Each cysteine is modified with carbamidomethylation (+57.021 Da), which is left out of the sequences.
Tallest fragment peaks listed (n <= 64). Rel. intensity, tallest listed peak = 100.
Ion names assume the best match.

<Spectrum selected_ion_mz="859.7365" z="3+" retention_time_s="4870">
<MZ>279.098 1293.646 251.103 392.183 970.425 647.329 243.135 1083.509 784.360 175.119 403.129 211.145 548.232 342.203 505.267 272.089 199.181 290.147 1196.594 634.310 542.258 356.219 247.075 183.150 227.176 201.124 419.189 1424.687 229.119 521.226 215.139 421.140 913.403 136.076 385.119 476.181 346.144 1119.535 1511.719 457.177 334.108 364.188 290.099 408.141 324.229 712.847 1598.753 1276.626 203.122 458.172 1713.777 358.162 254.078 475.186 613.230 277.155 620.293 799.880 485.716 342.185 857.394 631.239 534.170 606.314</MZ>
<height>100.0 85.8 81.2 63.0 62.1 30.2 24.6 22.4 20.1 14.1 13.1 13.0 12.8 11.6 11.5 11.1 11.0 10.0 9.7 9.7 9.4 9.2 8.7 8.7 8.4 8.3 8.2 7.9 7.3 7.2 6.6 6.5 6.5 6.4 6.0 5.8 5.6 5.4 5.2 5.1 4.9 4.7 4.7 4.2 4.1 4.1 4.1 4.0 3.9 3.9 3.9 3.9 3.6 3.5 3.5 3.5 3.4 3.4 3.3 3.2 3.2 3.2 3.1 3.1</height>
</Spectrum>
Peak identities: imm(Y) 136.08 | y(1) 175.12 | internal PL-CO 183.15 | internal II-CO 199.18 | internal EV-CO 201.12 | internal PL 211.15 | internal IE-CO 215.14 | internal II 227.18 | internal EV 229.12 | internal IE 243.14 | internal MD 247.08 | a(2) 251.10 | internal DSS-H2O 272.09 | internal YI 277.16 | b(2) 279.10 | internal DSS 290.10 | y(2) 290.15 | internal PLI 324.23 | internal MDS 334.11 | internal MPL 342.19 | internal IEV 342.20 | internal VMD 346.14 | internal IIE 356.22 | internal VEE 358.16 | a(3) 364.19 | b(3) 392.18 | y(3) 419.19 | internal MDSS 421.14 | internal EVMD 475.19 | y(8)(2+) 485.72 | b(4) 505.27 | y(9)(2+) 542.26 | y(4) 548.23 | a(5) 606.31 | b(5) 634.31 | y(11)(2+) 647.33 | y(12)(2+) 712.85 | y(6) 784.36 | y(14)(2+) 799.88 | y(15)(2+) 857.39 | y(7) 913.40 | y(8) 970.43 | y(9) 1083.51 | y(10) 1196.59 | y(11)-NH3 1276.63 | y(11) 1293.65 | y(12) 1424.69 | y(13) 1511.72 | y(14) 1598.75 | y(15) 1713.78
Top candidate: DYIIEVMDSSMPLIGEHVEEDR [almost certain, 99%]
Formula: C110H173N27O40S2
Theoretical neutral mass: 2576.1775 Da
Share of listed intensity explained: 92%
From protein: Synapsin-3 (SYN3, O14994)
Position in protein: 361-382
Protein's organism: Homo sapiens

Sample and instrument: The sample derives from Homo sapiens. Experimental condition: clinical group: histologically normal; time: adult; material: frontal cortex; extract: basic reversed-phase peptide fractionation; method: basic reversed-phase fractionation, LTQ Orbitrap Elite; fraction: 09. Proteins were proteolysed with trypsin. Fragmentation technique: HCD.